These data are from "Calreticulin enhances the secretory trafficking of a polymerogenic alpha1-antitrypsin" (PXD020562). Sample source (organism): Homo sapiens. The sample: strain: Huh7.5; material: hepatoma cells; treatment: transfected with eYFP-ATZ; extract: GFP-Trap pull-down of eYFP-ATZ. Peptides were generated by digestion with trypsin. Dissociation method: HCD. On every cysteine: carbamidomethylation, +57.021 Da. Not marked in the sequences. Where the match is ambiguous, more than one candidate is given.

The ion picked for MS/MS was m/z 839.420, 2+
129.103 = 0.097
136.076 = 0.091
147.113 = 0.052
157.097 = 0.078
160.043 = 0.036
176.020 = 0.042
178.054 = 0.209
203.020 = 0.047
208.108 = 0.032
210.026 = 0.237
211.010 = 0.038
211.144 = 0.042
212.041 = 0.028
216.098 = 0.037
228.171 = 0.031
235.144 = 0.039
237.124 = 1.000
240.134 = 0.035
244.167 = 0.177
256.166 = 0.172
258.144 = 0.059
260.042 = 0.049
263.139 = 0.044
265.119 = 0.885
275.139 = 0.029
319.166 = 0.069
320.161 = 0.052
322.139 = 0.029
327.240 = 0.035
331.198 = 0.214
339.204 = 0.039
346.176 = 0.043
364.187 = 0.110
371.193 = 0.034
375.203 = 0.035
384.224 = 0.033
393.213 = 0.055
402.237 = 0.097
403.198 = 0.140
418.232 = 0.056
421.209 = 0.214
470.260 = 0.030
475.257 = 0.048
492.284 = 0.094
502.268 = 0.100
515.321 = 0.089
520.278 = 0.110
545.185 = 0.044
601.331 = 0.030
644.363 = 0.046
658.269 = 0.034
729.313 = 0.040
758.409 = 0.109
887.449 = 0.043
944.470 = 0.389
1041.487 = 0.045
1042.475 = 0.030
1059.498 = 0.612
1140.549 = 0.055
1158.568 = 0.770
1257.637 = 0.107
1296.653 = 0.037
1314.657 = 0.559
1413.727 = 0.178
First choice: TYVGVVDGENELASPK
Confidence in the match: very strong, 99%
Alternatives: none in contention
Modified residues: none
Intensity explained: 83%
Bond coverage: 14 of 15
Taxon: Homo sapiens
Residues whose order the peaks leave open: T1-Y2
Assignments:
129.103 = 0.097 [y1-H2O]
136.076 = 0.091 [imm. Y]
147.113 = 0.052 [y1]
157.097 = 0.078 [internal VG]
160.043 = 0.036 [unknown]
176.020 = 0.042 [unknown]
178.054 = 0.209 [unknown]
203.020 = 0.047 [unknown]
208.108 = 0.032 [unknown]
210.026 = 0.237 [unknown]
211.010 = 0.038 [unknown]
211.144 = 0.042 [unknown]
212.041 = 0.028 [unknown]
216.098 = 0.037 [unknown]
228.171 = 0.031 [unknown]
235.144 = 0.039 [internal YV-CO]
237.124 = 1.000 [a2]
240.134 = 0.035 [unknown]
244.167 = 0.177 [y2]
256.166 = 0.172 [internal VGV]
258.144 = 0.059 [unknown]
260.042 = 0.049 [unknown]
263.139 = 0.044 [internal YV]
265.119 = 0.885 [b2]
275.139 = 0.029 [unknown]
319.166 = 0.069 [unknown]
320.161 = 0.052 [internal YVG]
322.139 = 0.029 [unknown]
327.240 = 0.035 [unknown]
331.198 = 0.214 [y3]
339.204 = 0.039 [unknown]
346.176 = 0.043 [b3-H2O]
364.187 = 0.110 [b3]
371.193 = 0.034 [internal GVVD]
375.203 = 0.035 [unknown]
384.224 = 0.033 [y4-H2O]
393.213 = 0.055 [a4]
402.237 = 0.097 [y4]
403.198 = 0.140 [b4-H2O]
418.232 = 0.056 [unknown]
421.209 = 0.214 [b4]
470.260 = 0.030 [unknown]
475.257 = 0.048 [unknown]
492.284 = 0.094 [a5]
502.268 = 0.100 [b5-H2O]
515.321 = 0.089 [y5]
520.278 = 0.110 [b5]
545.185 = 0.044 [unknown]
601.331 = 0.030 [b6-H2O]
644.363 = 0.046 [y6]
658.269 = 0.034 [unknown]
729.313 = 0.040 [unknown]
758.409 = 0.109 [y7]
887.449 = 0.043 [y8]
944.470 = 0.389 [y9]
1041.487 = 0.045 [y10-H2O]
1042.475 = 0.030 [y10-NH3]
1059.498 = 0.612 [y10]
1140.549 = 0.055 [y11-H2O]
1158.568 = 0.770 [y11]
1257.637 = 0.107 [y12]
1296.653 = 0.037 [y13-H2O]
1314.657 = 0.559 [y13]
1413.727 = 0.178 [y14]